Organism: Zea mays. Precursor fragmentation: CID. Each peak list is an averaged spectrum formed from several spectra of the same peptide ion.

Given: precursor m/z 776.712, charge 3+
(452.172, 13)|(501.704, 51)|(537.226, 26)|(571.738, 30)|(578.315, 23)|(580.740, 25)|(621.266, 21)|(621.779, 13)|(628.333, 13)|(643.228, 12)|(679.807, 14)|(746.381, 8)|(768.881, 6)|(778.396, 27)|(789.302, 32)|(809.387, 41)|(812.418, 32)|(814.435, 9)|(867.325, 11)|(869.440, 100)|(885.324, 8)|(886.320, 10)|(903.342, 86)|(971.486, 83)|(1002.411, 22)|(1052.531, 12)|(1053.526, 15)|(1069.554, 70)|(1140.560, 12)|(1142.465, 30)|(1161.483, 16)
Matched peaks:
mz,ion
812.42,y(7)
869.44,y(8)
1069.55,y(10)
628.33,y(12)^2+
789.30,b(12)
903.34,b(13)
1002.41,b(14)
1052.53,y(10)-17
643.23,b(10)-18
885.32,b(13)-18
886.32,b(13)-17
1142.47,b(16)-18
1053.53,y(10)-17 13C
Candidates, best first:
- SGGGGSSGGGGANVASVVTGSFFNGIK - probable, 90%
Elemental formula: C98H154N30O36; Calculated mass: 2327.1142 Da; Protein match: Endochitinase B (CHIB, P29023)